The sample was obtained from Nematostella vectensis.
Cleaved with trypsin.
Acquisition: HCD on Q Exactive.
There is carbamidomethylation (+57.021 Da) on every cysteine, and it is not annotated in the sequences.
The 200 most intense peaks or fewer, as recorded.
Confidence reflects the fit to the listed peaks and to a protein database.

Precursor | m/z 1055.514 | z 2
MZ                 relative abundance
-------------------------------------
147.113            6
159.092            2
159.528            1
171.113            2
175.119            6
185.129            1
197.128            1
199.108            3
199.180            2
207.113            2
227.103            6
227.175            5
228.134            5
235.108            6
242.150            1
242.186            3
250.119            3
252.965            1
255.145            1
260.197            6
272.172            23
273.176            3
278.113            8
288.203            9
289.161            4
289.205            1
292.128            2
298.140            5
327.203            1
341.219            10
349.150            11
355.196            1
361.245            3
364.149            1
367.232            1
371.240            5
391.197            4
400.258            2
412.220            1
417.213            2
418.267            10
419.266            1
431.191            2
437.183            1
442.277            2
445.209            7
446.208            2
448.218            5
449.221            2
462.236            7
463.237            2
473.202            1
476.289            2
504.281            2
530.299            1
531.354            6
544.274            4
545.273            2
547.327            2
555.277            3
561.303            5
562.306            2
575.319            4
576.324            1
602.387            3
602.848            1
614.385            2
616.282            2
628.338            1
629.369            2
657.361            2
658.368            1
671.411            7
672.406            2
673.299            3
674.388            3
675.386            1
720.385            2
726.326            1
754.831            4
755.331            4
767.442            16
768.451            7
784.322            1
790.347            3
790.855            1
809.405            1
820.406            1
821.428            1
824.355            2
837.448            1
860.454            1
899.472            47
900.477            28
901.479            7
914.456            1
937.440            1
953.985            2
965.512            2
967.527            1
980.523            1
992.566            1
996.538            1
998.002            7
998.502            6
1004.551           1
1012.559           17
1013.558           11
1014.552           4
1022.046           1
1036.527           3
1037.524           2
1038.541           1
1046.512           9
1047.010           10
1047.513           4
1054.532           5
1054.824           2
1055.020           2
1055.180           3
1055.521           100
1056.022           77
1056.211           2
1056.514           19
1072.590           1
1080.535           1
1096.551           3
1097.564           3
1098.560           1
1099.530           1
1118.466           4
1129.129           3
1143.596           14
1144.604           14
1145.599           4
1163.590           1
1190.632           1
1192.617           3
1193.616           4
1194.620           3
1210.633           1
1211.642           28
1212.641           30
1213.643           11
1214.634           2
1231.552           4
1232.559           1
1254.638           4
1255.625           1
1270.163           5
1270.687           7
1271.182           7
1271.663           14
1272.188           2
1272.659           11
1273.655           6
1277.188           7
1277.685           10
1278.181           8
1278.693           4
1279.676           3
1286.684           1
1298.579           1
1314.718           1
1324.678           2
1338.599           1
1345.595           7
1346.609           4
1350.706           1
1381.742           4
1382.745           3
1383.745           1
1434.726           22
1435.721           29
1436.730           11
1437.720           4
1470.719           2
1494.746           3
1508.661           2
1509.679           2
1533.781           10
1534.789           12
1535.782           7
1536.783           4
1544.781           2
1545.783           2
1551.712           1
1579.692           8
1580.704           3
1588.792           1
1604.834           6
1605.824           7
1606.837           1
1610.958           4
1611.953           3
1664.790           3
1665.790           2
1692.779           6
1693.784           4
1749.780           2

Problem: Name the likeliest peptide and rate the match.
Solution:
#1 DFFREEYMLNYAIGTLK [strong, 90%]

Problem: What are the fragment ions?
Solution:
mz,ion
147.113,y1
235.108,a2
242.186,y2-H2O
260.197,y2
361.245,y3
400.258,y4-H2O
418.267,y4
419.266,y4 iso1
531.354,y5
602.387,y6
616.282,b9^2
673.299,b10^2
754.831,b11^2
755.331,b11^2 iso1
790.347,b12^2
790.855,b12^2 iso1
824.355,b6
992.566,y9
998.002,y16^2
998.502,y16^2 iso1
1046.512,p-H2O^2
1047.010,p-H2O^2 iso1
1047.513,p-H2O^2 iso2
1055.521,p^2
1056.022,p^2 iso1
1056.514,p^2 iso2
1118.466,b8
1231.552,b9
1232.559,b9 iso1
1286.684,y11
1345.595,b10
1346.609,b10 iso1
1508.661,b11
1544.781,y13
1545.783,y13 iso1
1579.692,b12
1580.704,b12 iso1
1664.790,a13
1665.790,a13 iso1
1692.779,b13
1693.784,b13 iso1
1749.780,b14

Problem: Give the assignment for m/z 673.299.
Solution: You are looking at b10^2 at m/z 673.299, which corresponds to the first 10 residues (DFFREEYMLN), charge 2+.